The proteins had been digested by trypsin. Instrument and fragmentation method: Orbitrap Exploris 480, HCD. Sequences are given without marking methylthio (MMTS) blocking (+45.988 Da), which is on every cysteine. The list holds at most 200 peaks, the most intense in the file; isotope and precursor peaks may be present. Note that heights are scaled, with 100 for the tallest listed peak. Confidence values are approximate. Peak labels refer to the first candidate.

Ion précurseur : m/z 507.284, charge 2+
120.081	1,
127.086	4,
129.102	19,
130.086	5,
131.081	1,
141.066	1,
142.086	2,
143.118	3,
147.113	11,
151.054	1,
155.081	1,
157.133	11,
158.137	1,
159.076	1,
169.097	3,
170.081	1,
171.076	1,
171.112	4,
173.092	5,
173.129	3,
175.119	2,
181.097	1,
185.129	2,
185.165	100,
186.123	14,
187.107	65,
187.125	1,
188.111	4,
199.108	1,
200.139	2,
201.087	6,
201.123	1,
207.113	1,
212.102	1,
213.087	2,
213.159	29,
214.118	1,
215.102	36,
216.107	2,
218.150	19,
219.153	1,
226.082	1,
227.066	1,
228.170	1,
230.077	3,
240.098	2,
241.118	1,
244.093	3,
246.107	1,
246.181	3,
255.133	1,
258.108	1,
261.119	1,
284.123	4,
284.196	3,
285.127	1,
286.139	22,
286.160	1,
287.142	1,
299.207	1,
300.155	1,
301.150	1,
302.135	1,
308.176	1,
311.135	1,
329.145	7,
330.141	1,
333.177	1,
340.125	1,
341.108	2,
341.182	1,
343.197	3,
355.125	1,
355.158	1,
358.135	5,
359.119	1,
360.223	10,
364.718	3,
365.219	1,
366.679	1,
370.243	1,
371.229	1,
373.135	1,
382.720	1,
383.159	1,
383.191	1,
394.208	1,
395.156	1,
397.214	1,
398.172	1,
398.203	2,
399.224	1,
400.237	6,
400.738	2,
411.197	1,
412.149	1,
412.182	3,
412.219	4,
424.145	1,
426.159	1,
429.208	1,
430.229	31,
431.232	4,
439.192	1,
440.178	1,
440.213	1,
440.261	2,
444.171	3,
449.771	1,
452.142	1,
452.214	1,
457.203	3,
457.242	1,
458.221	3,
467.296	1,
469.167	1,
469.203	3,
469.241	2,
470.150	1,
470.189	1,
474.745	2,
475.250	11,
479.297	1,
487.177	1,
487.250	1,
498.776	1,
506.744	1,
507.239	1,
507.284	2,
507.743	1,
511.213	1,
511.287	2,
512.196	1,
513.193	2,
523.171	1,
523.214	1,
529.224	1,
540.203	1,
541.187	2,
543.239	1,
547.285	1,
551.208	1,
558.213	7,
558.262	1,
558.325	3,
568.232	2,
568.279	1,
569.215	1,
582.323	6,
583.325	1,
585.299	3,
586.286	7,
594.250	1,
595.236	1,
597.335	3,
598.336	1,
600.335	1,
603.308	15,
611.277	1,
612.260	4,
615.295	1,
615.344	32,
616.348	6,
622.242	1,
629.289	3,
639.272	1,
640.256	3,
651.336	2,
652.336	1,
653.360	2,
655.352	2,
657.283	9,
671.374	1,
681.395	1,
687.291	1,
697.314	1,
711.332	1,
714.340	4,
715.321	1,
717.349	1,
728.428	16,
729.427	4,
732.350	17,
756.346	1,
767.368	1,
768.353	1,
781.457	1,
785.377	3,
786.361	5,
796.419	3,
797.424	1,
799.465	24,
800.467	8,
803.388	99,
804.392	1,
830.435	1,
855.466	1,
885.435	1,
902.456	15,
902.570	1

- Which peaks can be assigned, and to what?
  a2 = 187.107, b2 = 215.102, y6 = 615.344, y4 = 430.229, y8 = 799.465, b3 = 286.139, y1-H2O = 129.102, y2 = 218.150, y7 = 728.428, y1 = 147.113, y8 isotope = 800.467, y6 isotope = 616.348, y8++ = 400.237, y1-NH3 = 130.086, y4 isotope = 431.232, PDA internal = 284.123, y4-H2O = 412.219, y7 isotope = 729.427, a2 isotope = 188.111, VAI internal = 284.196, y5 = 558.325, b8 = 796.419, y7++ = 364.718, y6-H2O = 597.335, GKPD internal = 398.203, y2-H2O = 200.139, y8++ isotope = 400.738, b2 isotope = 216.107, p++ = 507.284, y2-NH3 = 201.123, IGK internal = 299.207, b3 isotope = 287.142, y3 = 333.177, y9++ = 449.771, y6++ = 308.176, b8 isotope = 797.424, y8-H2O = 781.457, b4 = 399.224, y7++ isotope = 365.219, a4 = 371.229, KPD internal = 341.182, y2 isotope = 219.153, y6-H2O isotope = 598.336, p-NH3++ = 498.776, AIGK internal = 370.243, PDA internal isotope = 285.127, b7 = 681.395

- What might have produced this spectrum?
  DVAIGKPDAK, firm, 99%

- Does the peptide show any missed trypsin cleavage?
  None.

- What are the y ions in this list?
  y1, y2, y3, y4, y5, y6, y7, y8 and y9.

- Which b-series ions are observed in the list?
  b2, b3, b4, b7 and b8.

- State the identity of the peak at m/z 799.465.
  The signal at m/z 799.465 is annotated y8: the last 8 residues (AIGKPDAK), charge 1+.